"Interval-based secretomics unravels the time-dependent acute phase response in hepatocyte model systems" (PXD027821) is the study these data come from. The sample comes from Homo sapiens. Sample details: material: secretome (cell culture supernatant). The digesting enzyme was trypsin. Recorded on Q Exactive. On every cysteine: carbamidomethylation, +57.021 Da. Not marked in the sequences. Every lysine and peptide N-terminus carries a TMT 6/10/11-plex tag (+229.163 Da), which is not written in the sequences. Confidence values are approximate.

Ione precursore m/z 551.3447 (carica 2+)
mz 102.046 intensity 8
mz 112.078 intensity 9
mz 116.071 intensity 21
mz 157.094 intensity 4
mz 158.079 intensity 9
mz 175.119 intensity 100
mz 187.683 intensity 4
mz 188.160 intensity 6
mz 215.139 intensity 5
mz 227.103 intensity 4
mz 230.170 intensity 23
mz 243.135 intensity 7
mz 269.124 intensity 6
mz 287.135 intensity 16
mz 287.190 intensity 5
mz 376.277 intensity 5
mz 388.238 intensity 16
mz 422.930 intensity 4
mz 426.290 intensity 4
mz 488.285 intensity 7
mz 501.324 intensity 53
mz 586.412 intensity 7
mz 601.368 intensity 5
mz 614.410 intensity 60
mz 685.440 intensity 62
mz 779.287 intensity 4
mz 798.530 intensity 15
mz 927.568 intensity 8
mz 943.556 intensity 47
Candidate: GTLLALER (confidence 0.99)
Calculated monoisotopic mass: 1100.6756 Da; Error: -0.7 ppm; Intensity explained: 74%; Backbone bonds with an ion: 7 of 7; Protein's organism: Homo sapiens; Order taken from the database: none
Explained peaks: y1+ 175.119, internal-TL 215.139, whole tag 230.170, internal-LE 243.135, y2-NH3+ 287.135, b1+ 287.190, b2+ 388.238, y4+ 488.285, b3+ 501.324, a4+ 586.412, y5+ 601.368, b4+ 614.410, b5+ 685.440, b6+ 798.530, b7+ 927.568